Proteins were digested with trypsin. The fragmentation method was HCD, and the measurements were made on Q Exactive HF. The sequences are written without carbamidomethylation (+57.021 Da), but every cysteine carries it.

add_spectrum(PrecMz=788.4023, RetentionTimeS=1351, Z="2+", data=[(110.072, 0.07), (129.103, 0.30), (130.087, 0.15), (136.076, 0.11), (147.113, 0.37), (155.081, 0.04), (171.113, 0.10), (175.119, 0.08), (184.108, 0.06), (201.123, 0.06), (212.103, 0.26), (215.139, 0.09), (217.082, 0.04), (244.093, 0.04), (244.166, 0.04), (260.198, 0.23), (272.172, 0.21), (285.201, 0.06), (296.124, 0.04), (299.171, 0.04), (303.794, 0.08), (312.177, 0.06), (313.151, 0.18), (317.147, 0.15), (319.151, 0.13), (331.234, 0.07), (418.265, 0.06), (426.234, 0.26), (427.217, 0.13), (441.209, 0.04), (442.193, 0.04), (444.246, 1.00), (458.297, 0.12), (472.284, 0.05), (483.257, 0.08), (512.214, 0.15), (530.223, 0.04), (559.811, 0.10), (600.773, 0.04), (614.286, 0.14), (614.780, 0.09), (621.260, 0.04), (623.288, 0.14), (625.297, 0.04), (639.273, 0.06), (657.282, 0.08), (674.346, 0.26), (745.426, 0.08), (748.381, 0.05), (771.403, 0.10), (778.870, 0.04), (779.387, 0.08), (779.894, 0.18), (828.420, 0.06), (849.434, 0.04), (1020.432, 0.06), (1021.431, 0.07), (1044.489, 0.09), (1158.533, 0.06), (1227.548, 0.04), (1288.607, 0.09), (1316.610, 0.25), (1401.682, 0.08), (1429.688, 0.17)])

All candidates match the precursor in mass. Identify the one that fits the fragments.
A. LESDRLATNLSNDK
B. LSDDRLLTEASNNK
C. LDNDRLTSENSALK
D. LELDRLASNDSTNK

Answer: C

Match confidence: secure
Peaks accounted for:
147.113: y1
260.198: y2
331.234: y3
418.265: y4
748.381: y7
849.434: y8
559.811: y10²⁺
674.346: y12²⁺
614.286: b5
828.420: b7
1044.489: b9
1158.533: b10
623.288: b11²⁺
1316.610: b12
1429.688: b13
129.103: y1-H2O
130.087: y1-NH3
1227.548: b11-H2O
614.780: b11-NH3²⁺
201.123: a2
1288.607: a12
779.894: precursor-NH3²⁺